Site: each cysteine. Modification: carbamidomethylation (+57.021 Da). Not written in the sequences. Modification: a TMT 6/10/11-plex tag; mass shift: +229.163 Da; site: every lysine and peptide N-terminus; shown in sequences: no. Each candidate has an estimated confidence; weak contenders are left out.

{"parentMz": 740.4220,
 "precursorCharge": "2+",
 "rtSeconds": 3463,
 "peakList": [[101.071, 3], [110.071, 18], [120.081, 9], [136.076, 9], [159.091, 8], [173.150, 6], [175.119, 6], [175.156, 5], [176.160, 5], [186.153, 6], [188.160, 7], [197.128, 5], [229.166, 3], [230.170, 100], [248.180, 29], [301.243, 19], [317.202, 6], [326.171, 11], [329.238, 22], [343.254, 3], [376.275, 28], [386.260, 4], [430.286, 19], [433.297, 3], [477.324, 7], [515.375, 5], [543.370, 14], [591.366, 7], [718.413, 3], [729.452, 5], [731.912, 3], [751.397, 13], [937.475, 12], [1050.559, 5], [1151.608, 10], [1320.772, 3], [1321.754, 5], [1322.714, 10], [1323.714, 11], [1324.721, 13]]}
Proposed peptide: VTLWCNTK
Certainty: 99%
Mods: only the fixed ones | Theoretical neutral mass: 1478.8321 Da | Precursor mass error: -1.8 ppm | Bonds covered: 7 of 7 | Species: Oreochromis niloticus
Peaks accounted for: {"159.091": "W immonium", "230.170": "intact tag", "301.243": "a(1)", "329.238": "b(1)", "376.275": "y(1)", "430.286": "b(2)", "477.324": "y(2)", "515.375": "a(3)", "543.370": "b(3)", "591.366": "y(3)", "729.452": "b(4)", "731.912": "precursor-NH3++", "751.397": "y(4)", "937.475": "y(5)", "1050.559": "y(6)", "1151.608": "y(7)"}

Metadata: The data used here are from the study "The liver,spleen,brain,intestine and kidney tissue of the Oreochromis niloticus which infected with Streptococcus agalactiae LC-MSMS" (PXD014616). The sample was obtained from Oreochromis niloticus niloticus. Experimental condition: fraction: 10. Cleavage enzyme: trypsin. MS2 spectra: HCD, acquired on Q Exactive.